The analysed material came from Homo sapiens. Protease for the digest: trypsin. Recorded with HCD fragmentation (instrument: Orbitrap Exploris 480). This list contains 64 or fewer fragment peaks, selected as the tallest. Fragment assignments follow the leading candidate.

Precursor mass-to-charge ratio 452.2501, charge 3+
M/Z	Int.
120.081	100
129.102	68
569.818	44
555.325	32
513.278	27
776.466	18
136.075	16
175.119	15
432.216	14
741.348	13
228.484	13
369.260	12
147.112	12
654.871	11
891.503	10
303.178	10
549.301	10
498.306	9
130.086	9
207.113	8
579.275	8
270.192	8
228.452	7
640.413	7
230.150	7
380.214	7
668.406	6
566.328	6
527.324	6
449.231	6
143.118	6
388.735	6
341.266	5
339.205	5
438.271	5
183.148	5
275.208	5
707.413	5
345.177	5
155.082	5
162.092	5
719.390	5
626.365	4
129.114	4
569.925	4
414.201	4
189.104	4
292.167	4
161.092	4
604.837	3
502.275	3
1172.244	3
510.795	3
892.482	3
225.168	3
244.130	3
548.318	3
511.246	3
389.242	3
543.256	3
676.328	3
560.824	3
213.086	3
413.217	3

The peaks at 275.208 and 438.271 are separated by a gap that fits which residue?
The residue matching the gap of 163.063 is tyrosine (Y), residue mass 163.063.

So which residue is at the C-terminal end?
K (lysine).

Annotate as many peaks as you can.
{"imm. F": 120.081, "y1-H2O": 129.102, "y1-NH3": 130.086, "imm. Y": 136.075, "y1": 147.112, "a2": 207.113, "y2": 275.208, "int PLQ": 339.205, "int TKD": 345.177, "y6 2+": 388.735, "y3": 438.271, "y4-H2O": 548.318, "y4-NH3": 549.301, "y9 2+": 560.824, "y4": 566.328, "b5": 579.275, "b6": 676.328, "y6": 776.466, "y7": 891.503}

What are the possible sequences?
FSTKDPLQYKK
How sure: 99%
Likely also present: RIVEGILKRPPDEQR, 4+, precursor 452.26. Ions: y1 175.119, b2 270.192, y2 303.178, b3 369.260, y3 432.216, b4 498.306, b5 555.325, b6 668.406, y6 741.348